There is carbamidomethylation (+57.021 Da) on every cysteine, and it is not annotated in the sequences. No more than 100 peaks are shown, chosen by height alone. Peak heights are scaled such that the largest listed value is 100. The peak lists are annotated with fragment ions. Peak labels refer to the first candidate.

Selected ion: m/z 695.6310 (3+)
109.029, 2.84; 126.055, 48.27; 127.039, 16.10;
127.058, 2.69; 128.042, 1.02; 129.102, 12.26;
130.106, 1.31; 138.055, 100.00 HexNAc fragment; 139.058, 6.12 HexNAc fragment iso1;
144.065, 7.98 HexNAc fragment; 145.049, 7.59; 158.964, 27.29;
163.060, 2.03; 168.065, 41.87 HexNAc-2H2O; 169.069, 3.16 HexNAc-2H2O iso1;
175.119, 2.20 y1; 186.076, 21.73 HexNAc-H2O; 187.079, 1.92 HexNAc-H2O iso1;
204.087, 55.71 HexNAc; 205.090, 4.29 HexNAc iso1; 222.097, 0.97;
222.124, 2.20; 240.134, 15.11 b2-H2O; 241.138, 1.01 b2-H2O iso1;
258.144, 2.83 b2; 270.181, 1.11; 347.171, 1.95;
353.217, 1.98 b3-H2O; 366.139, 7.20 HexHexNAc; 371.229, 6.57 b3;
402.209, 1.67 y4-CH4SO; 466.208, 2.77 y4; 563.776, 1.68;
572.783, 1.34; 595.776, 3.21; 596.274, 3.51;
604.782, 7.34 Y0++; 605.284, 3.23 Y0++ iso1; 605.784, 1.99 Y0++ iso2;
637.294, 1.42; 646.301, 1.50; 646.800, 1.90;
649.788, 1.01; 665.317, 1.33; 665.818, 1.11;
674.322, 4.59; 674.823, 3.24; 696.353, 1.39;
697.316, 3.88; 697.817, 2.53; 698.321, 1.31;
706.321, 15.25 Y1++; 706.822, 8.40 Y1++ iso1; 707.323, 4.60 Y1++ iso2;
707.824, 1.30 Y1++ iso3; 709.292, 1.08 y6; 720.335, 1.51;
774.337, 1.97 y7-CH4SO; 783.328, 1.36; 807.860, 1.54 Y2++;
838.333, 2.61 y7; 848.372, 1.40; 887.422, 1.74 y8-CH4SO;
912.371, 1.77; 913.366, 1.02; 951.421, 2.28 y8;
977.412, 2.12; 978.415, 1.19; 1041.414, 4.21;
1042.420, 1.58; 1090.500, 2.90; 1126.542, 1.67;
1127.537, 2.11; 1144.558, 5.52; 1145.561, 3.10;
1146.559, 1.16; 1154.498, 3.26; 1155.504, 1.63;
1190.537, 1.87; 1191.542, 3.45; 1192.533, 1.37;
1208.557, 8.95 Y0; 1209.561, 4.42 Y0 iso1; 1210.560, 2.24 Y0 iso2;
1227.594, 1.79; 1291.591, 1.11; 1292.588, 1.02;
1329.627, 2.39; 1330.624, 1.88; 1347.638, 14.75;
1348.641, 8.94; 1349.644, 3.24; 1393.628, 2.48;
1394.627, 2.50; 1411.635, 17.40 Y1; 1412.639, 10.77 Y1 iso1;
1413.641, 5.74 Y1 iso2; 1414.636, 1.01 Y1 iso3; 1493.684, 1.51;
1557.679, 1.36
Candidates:
1) EKIEEN(+876.32)GSM(+15.99)R [0.90]
Mods: an N-glycan of composition HexNAc2Hex2Fuc1 on N6 and oxidation on M9; Chemical formula: C81H137N17O44S; Calculated monoisotopic mass: 2083.8726 Da; Error: -0.7 ppm; Measured neutral mass: 2083.871 Da

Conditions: The sample under study is from Rattus norvegicus. The sample: method: nanoLC-MS/MS, data-dependent acquisition, label-free. Cleaved with trypsin.